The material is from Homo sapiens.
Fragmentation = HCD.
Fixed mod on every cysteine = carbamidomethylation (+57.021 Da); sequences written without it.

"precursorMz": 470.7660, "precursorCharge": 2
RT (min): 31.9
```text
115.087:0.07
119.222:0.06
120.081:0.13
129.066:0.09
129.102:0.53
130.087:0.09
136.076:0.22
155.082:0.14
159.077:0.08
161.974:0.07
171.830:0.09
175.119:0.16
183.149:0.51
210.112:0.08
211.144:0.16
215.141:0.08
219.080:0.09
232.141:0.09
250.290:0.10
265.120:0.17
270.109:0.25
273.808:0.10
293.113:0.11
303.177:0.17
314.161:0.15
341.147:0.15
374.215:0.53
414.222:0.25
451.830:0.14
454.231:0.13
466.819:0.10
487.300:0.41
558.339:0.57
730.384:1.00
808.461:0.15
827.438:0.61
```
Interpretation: LPGDALAAGR
P(correct): 0.99
Other possibilities: none in contention
Modified residues: none
Share of listed intensity explained: 67%
Backbone bonds with an ion: 8 of 9
Taxon: Homo sapiens
Neutral mass: 939.517 Da
Order not fixed by the main ion series: G3-D4
Explained peaks: y8 (730.384) | y9 (827.438) | y6 (558.339) | y4 (374.215) | a2 (183.149) | y5 (487.300) | int(PGD) (270.109) | y9^2+ (414.222) | y3 (303.177) | y1 (175.119) | b2 (211.144) | int(PGDA) (341.147) | int(PG) (155.082) | b5 (454.231) | y2 (232.141) | int(AG) (129.066)